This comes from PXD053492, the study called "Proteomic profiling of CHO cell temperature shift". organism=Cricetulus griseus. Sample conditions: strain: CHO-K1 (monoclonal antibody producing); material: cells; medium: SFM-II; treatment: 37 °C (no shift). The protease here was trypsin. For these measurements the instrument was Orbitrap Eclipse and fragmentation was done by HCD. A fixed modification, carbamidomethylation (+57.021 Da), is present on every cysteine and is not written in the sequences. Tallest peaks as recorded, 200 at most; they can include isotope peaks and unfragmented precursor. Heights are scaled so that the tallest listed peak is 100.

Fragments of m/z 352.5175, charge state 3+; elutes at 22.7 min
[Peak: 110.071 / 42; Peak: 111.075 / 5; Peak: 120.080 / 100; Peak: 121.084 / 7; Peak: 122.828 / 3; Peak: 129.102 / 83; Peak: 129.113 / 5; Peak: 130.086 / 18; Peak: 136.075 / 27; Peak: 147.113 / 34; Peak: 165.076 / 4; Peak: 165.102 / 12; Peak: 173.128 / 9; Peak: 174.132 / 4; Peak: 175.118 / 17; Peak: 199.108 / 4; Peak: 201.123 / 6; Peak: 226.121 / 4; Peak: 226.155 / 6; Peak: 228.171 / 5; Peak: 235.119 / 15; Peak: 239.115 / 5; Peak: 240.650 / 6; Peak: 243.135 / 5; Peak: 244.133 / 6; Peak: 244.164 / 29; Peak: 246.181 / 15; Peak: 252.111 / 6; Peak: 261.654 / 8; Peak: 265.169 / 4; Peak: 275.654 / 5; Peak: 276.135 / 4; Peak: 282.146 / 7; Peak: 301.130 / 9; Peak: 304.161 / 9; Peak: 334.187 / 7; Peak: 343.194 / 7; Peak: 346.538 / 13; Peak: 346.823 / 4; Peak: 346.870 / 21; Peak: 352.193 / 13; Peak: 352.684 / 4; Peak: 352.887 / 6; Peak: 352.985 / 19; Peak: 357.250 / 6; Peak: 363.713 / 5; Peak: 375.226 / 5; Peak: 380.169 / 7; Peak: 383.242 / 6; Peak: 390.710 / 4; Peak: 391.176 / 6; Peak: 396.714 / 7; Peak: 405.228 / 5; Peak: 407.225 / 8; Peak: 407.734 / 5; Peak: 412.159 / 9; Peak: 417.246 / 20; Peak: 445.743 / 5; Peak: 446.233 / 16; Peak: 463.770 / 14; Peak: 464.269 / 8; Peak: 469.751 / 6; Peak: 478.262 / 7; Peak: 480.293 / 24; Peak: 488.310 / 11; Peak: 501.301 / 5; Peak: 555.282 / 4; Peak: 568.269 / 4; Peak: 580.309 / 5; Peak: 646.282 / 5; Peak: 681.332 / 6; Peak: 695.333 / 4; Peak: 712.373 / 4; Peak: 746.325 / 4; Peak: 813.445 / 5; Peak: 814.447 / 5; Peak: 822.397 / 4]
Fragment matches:
* 110.071 = immonium H
* 111.075 = immonium H iso1
* 120.080 = immonium F
* 121.084 = immonium F iso1
* 129.102 = y1-18
* 130.086 = y1-17
* 136.075 = immonium Y
* 147.113 = y1
* 228.171 = y2-18
* 240.650 = y4(2+)
* 246.181 = y2
* 276.135 = b2
* 334.187 = int(PHV)
* 383.242 = y3
* 390.710 = y6(2+)
* 446.233 = y7-17(2+)
* 480.293 = y4
Likeliest peptide: FQYHPHVK (very strong)
Modified residues: none; Formula: C51H70N14O11; Monoisotopic mass: 1054.5348 Da; Error: -4.0 ppm; Share of listed intensity explained: 47%; Bond coverage: 5 of 7; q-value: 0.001; Order not shown by the fragments: F1-Q2, Y3-H4